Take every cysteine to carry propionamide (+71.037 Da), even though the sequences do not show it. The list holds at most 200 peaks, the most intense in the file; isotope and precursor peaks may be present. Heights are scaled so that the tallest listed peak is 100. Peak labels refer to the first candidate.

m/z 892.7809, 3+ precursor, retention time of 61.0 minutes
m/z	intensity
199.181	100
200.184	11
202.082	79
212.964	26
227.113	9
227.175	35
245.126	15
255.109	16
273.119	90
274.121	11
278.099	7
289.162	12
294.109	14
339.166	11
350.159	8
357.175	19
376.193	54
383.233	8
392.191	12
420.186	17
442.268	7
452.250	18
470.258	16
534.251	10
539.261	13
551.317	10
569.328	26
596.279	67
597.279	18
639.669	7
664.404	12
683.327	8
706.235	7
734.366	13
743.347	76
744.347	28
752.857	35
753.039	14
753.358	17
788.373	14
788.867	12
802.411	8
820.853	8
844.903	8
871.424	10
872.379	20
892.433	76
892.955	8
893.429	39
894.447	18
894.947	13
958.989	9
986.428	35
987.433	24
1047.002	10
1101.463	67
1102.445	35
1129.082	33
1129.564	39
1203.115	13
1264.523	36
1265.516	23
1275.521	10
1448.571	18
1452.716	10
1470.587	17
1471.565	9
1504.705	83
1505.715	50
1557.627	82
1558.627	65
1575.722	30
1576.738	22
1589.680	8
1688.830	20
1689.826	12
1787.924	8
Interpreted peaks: y5 534.251, y7 +SI 734.366, y8 +H 871.424, y14 1504.705, y14++ 752.857, y15 +A 1575.722, y15++ 788.373, y16 +L 1688.830, y16++ 844.903, y17++ +V 894.447, y22++ 1129.082, b2 +NS 202.082, b3 +A 273.119, b4 +F 420.186, b3-H2O 255.109, a3 245.126, a4 392.191, PTGT internal 357.175, PTGTI internal 470.258, PTGTIV internal 569.328, b3 M+1 274.121, y14++ M+1 753.358, y17++ M+1 894.947, y14 M+1 1505.715, y15 M+1 1576.738, y16 M+1 1689.826
Interpretation: NSAFPTGTIVLAPSGW(+3.99)TTHSISNGEK (0.35)

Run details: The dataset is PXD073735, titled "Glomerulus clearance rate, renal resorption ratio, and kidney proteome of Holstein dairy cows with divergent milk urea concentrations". This sample is of Bos taurus origin. Sample details: strain: German Holstein; material: kidney cortex and medulla; medium: total mixed ration, 15% crude protein. Digested with trypsin. The data come from Q Exactive HF.